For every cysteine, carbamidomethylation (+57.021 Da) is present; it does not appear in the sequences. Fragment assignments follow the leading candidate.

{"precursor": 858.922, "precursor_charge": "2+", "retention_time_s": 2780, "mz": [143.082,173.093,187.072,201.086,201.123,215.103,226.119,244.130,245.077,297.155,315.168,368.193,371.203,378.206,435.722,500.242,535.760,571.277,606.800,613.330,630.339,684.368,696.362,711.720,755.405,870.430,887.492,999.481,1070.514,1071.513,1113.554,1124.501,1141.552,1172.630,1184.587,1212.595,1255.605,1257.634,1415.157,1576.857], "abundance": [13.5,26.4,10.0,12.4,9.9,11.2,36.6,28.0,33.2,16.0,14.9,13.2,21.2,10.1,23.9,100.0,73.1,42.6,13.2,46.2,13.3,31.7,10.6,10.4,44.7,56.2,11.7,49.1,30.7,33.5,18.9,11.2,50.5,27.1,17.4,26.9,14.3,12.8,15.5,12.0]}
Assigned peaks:
b(3) +RVD	371.203
b(4) +E	500.242
b(5) +I	613.330
b(6) +A	684.368
b(7) +A	755.405
b(8) +D	870.430
b(9) +E	999.481
b(10) +A	1070.514
b(10)++	535.760
b(11) +A	1141.552
b(11)++	571.277
b(12) +A	1212.595
b(12)++	606.800
y(2)-H2O	173.093
y(3)-H2O	244.130
y(4)-H2O	315.168
a(11)	1113.554
a(12)	1184.587
internal-AA	143.082
internal-AD	187.072
internal-EA	201.086
internal-VD	215.103
internal-DE	245.077
b(10) isotope	1071.513
First choice: RVDEIAADEAAAATAAAT, 99%
Monoisotopic mass: 1715.8326 Da; Species: Madurella mycetomatis; Measured neutral mass: 1715.829 Da; Cleavage: one end was not made by the enzyme

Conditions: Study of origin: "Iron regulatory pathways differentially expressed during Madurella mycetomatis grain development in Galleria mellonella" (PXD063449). Taxonomy: Madurella mycetomatis. Mycelia grown 7 days in iron-deplete medium, ground in liquid nitrogen, SDS lysis, FASP tryptic digest; 250 ng peptides on Dionex RSLCnano with Q Exactive, 2 h 13 min gradient, Top15 DDA; Proteome Discoverer search. Conditions of this sample: strain: MM55; material: mycelia; treatment: iron limitation; time: 7 days; medium: iron-deplete yeast nitrogen base with glucose and glutamine, pH 6.5; extract: SDS lysate, FASP tryptic digest. Proteolysis was carried out with trypsin. Recorded with HCD fragmentation (instrument: Q Exactive).